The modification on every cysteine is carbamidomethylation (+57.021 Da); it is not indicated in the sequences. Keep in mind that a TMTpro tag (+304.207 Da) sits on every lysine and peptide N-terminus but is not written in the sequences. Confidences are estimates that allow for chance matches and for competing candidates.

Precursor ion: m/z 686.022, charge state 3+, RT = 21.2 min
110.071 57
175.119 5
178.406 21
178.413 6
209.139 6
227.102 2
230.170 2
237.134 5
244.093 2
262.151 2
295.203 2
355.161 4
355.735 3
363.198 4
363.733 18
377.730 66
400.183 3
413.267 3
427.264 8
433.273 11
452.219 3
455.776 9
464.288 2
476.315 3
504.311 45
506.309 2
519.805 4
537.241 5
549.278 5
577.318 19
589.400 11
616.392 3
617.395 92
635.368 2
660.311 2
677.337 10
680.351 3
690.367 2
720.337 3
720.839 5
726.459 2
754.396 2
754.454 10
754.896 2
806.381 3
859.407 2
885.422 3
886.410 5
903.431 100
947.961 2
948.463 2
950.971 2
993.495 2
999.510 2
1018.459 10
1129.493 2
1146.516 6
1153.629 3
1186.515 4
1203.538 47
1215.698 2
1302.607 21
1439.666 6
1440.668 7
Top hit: QAIHVGQDPEQWTSR
Confidence: confident, 99%
Alternative assignments: none
Explained intensity: 88% | Backbone bonds with an ion: 14 of 14 | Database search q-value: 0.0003 | Taxon: Homo sapiens | Measured neutral mass: 2055.044 Da | Cleavage: one end was not made by the enzyme | Order taken from the database: none
Explained peaks: 903.431 = y7, 617.395 = b3, 377.730 = b4++, 110.071 = imm(H), 1203.538 = y10, 504.311 = b2, 1302.607 = y11, 577.318 = b8++, 433.273 = b1, 589.400 = a3, 677.337 = y5, 754.454 = b4, 1018.459 = y8, 455.776 = b6++, 427.264 = b5++, 1440.668 = y12 isotope, 1439.666 = y12, 209.139 = internal HV-CO, 1146.516 = y9, 549.278 = y4, 175.119 = y1, 237.134 = internal HV, 886.410 = y7-NH3, 720.839 = y12++ isotope, 1186.515 = y10-NH3, 355.161 = internal PEQ, 519.805 = b7++, 363.198 = y3, 806.381 = y6, 885.422 = y7-H2O, 400.183 = internal VGQD, 680.351 = parent-NH3+++, 720.337 = y12++, 476.315 = a2, 452.219 = y7++, 1153.629 = b8, 726.459 = a4, 262.151 = y2, 754.896 = b11++ isotope, 754.396 = b11++, 227.102 = internal PE, 1129.493 = y9-NH3, 690.367 = b10++, 660.311 = y5-NH3, 244.093 = internal QD

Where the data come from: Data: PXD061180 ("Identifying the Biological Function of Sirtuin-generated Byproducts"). organism=Homo sapiens. Experimental condition: strain: HCT116; material: cell lysate; extract: soluble fraction after 48-58 °C heat gradient; multiplexed treatments: water control, O-acetyl-ADP-ribose, ADP-ribose, nicotinamide, NAD, AMP (1 mM each). Proteolytic enzyme: trypsin. Instrument: Orbitrap Fusion Lumos; fragmentation: HCD.